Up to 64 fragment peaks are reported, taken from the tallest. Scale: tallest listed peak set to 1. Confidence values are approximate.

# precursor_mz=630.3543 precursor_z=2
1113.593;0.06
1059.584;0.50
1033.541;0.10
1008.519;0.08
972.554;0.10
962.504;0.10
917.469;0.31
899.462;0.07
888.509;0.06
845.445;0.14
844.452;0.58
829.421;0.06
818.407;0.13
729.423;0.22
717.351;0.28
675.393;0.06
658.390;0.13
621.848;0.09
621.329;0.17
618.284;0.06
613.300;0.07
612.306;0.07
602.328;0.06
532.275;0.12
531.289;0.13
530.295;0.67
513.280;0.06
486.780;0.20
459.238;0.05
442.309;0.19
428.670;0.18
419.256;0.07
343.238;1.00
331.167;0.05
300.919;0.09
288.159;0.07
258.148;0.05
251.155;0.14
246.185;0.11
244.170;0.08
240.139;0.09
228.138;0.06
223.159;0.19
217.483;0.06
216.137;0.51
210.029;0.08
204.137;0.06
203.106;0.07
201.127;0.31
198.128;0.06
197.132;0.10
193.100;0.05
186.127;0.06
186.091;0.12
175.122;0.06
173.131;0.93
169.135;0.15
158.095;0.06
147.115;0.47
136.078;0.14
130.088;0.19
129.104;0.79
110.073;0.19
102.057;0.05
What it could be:
  SISKDASEVPVK - confident
Monoisotopic mass: 1258.6769 Da; Precursor mass error: +13.6 ppm; Cleavages seen: 9 of 11; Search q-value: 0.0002; Species: Carnobacterium divergens; Order not fixed by the main ion series: S1-I2, S7-E8
Peak assignments: E immonium (102.057) | y1-H2O+ (129.104) | y1-NH3+ (130.088) | y1+ (147.115) | int VP-CO (169.135) | a2+ (173.131) | int VP (197.132) | int SK-H2O (198.128) | b2+ (201.127) | int SK (216.137) | y2+ (246.185) | b3+ (288.159) | int SKD (331.167) | y3+ (343.238) | y4+ (442.309) | b9++ (459.238) | y9++ (486.780) | y10++ (530.295) | b5+ (531.289) | b6+ (602.328) | y6+ (658.390) | y7+ (729.423) | b8+ (818.407) | y8+ (844.452) | b9-H2O+ (899.462) | b9+ (917.469) | y9+ (972.554) | y10+ (1059.584) | b11+ (1113.593)

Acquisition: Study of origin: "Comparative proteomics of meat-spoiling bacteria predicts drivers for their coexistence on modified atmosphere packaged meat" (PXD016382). Conditions of this sample: material: bacterial cells; medium: meat simulation medium; time: exponential growth phase. Enzymatic digestion was performed using trypsin. Mass spectrometer: Q Exactive HF-X. Fragmentation method: HCD.